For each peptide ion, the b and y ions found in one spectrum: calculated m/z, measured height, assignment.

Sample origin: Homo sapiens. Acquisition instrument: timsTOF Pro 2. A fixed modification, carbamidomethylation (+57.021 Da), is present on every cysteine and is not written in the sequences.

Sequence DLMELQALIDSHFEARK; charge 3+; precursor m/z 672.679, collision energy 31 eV
[229.118, 11] "b2"
[303.214, 28] "y2"
[360.159, 24] "b3"
[374.251, 32] "y3"
[489.201, 29] "b4"
[495.244, 26] "y8^2+"
[551.786, 22] "y9^2+"
[602.285, 27] "b5"
[608.328, 24] "y10^2+"
[643.846, 6] "y11^2+"
[650.362, 18] "y5"
[707.875, 45] "y12^2+"
[730.344, 14] "b6"
[764.418, 33] "y13^2+"
[787.421, 15] "y6"
[801.381, 28] "b7"
[828.939, 30] "y14^2+"
[874.453, 18] "y7"
[894.459, 100] "y15^2+"
[914.465, 7] "b8"
[989.480, 18] "y8"
[1102.564, 5] "y9"
[1286.685, 6] "y11"

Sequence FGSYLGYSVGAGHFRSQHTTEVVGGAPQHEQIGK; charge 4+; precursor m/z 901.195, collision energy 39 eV
[292.129, 62] "b3"
[445.277, 56] "y4"
[455.193, 74] "b4"
[468.749, 80] "y8^2+"
[568.277, 64] "b5"
[625.298, 59] "b6"
[711.378, 54] "y6"
[788.361, 52] "b7"
[825.926, 100] "y16^2+"
[907.934, 71] "b17^2+"
[936.490, 83] "y8"
[1026.987, 53] "b19^2+"
[1064.548, 47] "y10"
[1121.570, 57] "y11"
[1142.032, 57] "b21^2+"
[1153.585, 59] "y21^2+"
[1191.567, 47] "b22^2+"
[1220.638, 45] "y12"
[1319.707, 17] "y13"
[1333.641, 81] "b26^2+"

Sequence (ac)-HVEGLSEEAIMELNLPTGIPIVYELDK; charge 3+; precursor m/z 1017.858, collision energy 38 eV
[375.224, 30] "y3"
[408.188, 34] "b3"
[465.209, 18] "b4"
[488.771, 37] "y8^2+"
[497.727, 38] "b9^2+"
[504.266, 24] "y4"
[554.269, 100] "b10^2+"
[619.790, 52] "b11^2+"
[667.330, 19] "y5"
[672.874, 58] "y12^2+"
[684.311, 56] "b12^2+"
[729.416, 59] "y13^2+"
[740.853, 33] "b13^2+"
[766.398, 16] "y6"
[786.438, 40] "y14^2+"
[797.875, 32] "b14^2+"
[842.980, 37] "y15^2+"
[854.417, 35] "b15^2+"
[907.501, 33] "y16^2+"
[923.411, 28] "b8"
[953.467, 35] "b17^2+"
[973.021, 32] "y17^2+"
[976.535, 41] "y8"
[994.448, 23] "b9"
[1038.520, 28] "b19^2+"
[1089.619, 21] "y9"
[1107.532, 21] "b10"
[1146.641, 14] "y10"
[1237.640, 31] "y22^2+"
[1238.572, 17] "b11"
[1247.688, 8] "y11"
[1344.741, 18] "y12"
[1367.615, 26] "b12"
[1480.699, 8] "b13"
[1571.868, 13] "y14"
[1594.742, 16] "b14"